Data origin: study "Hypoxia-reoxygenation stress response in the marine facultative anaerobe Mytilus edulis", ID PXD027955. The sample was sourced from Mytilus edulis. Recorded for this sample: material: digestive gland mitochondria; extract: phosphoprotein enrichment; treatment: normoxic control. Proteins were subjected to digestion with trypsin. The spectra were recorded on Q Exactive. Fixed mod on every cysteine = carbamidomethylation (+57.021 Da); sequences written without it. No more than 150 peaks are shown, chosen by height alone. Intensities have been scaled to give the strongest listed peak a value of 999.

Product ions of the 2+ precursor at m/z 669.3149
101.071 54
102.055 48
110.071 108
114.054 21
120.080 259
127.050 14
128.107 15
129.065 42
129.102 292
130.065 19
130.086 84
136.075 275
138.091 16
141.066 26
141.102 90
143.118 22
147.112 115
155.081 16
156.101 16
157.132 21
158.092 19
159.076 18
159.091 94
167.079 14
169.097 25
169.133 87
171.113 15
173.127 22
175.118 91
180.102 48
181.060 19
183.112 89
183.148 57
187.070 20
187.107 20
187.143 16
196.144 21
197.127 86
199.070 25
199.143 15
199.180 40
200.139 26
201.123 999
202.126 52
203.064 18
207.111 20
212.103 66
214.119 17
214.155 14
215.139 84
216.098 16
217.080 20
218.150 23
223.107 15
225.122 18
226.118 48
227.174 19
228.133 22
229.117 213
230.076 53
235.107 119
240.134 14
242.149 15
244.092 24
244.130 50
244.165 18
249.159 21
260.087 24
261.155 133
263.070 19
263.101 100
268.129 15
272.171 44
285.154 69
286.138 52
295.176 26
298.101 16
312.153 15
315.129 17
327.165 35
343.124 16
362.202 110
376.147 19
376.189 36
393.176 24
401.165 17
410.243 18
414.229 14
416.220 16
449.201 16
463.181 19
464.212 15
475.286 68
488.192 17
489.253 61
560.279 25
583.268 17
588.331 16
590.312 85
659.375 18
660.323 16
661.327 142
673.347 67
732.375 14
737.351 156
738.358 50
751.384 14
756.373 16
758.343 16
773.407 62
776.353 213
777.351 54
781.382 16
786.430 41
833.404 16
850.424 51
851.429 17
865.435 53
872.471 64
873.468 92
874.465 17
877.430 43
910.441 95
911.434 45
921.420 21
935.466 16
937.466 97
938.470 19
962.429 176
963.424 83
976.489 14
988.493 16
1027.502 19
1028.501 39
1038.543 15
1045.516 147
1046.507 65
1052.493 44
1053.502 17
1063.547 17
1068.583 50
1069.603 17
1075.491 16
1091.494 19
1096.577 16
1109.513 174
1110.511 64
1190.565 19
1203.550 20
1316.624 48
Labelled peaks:
201.123,a2
129.102,y1-H2O
229.117,b2
1109.513,y10
737.351,y6
1045.516,y10-CH4SO
261.155,y2
147.112,y1
362.202,y3
937.466,y8
873.468,y8-CH4SO
590.312,y5
130.086,y1-NH3
475.286,y4
673.347,y6-CH4SO
1110.511,y10 M+1
286.138,b3
202.126,a2 M+1
850.424,y7
738.358,y6 M+1
244.130,y2-NH3
1052.493,y9
786.430,y7-CH4SO
260.087,int. GDS
938.470,y8 M+1
463.181,int. DSIM[+15.9949]
1091.494,y10-H2O
401.165,b4
1053.502,y9 M+1
488.192,b5
583.268,b6-H2O
874.465,y8-CH4SO M+1
851.429,y7 M+1
988.493,y9-CH4SO
833.404,y7-NH3
268.129,b3-H2O
Candidates:
1) DLGDSIM[+15.9949]DLTNK, very strong, 99%
PTMs: oxidation on M7
Calculated monoisotopic mass: 1336.6180 Da
Precursor mass error: -2.1 ppm
Intensity explained: 42%
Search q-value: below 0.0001
Protein's organism: Mytilus edulis